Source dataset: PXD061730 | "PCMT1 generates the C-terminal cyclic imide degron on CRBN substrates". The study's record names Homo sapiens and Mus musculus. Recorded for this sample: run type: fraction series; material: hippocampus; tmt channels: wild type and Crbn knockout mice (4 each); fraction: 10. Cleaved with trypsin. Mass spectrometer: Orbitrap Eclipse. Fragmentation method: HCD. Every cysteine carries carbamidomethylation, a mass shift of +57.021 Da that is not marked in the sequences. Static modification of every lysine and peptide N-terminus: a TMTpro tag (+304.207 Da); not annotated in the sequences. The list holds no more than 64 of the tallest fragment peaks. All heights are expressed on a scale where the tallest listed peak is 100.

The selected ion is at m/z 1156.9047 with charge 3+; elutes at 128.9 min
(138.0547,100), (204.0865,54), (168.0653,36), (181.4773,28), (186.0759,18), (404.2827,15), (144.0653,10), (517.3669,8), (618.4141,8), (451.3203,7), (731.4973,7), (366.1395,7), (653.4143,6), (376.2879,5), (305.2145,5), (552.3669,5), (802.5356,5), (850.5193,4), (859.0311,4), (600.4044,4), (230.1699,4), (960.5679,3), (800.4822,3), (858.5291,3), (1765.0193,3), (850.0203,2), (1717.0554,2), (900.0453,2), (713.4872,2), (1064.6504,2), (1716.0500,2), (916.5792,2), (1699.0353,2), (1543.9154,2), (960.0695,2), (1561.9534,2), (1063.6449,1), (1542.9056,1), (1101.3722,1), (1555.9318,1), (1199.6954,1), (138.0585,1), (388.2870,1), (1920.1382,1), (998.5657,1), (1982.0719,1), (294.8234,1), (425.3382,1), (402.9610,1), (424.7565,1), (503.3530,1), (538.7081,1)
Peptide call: VLTLANFTTK with an N-glycan of about 1753 Da, composition not settled, fairly confident, 90%
Fragment assignments: 138.0547 -> ox HexNAc fragment | 204.0865 -> ox HexNAc | 168.0653 -> ox HexNAc-2H2O | 186.0759 -> ox HexNAc-H2O | 404.2827 -> b1+ | 144.0653 -> ox HexNAc fragment | 517.3669 -> b2+ | 618.4141 -> b3+ | 451.3203 -> y1+ | 731.4973 -> b4+ | 366.1395 -> ox HexHexNAc | 653.4143 -> y3+ | 376.2879 -> a1+ | 305.2145 -> intact tag | 552.3669 -> y2+ | 802.5356 -> b5+ | 859.0311 -> Y0++ isotope | 600.4044 -> b3-H2O+ | 960.5679 -> Y1++ isotope | 800.4822 -> y4+ | 858.5291 -> Y0++ | 1717.0554 -> Y0+ isotope | 713.4872 -> b4-H2O+ | 1064.6504 -> b7+ isotope | 1716.0500 -> Y0+ | 916.5792 -> b6+ | 960.0695 -> Y1++ | 1063.6449 -> b7+ | 1199.6954 -> y8+